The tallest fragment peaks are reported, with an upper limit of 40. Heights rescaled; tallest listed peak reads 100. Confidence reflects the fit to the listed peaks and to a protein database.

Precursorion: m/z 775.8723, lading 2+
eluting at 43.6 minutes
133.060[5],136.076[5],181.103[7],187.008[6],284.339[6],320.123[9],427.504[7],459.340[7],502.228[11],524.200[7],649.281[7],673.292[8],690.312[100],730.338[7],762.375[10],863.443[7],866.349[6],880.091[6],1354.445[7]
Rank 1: DGFISIEVPPEYAN
Posterior probability: 0.85
Mods: none
Molecular formula: C71H103N15O24
Calculated mass: 1549.7300 Da
Precursor error: +0.0 ppm
Matched intensity: 65%
Backbone bonds with an ion: 4 of 13
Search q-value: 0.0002
Protein: Transaldolase (tal, A0A0D8FYC5)
Residues: 103-116
Taxon: Ferrimicrobium acidiphilum
Neutral mass: 1549.730 Da
Stretches of unproven order: D1-F3, I4-E7, P9-A13
Peak labels: 133.060: y1, 136.076: imm(Y), 320.123: b3, 502.228: b5-H2O, 673.292: y6-NH3, 690.312: y6, 762.375: b7

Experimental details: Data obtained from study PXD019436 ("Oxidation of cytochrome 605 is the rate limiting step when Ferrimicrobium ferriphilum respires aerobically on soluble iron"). The sample was obtained from Ferrimicrobium acidiphilum DSM 19497. The protease here was trypsin. Tandem mass spectra were obtained on Orbitrap Fusion by means of HCD fragmentation.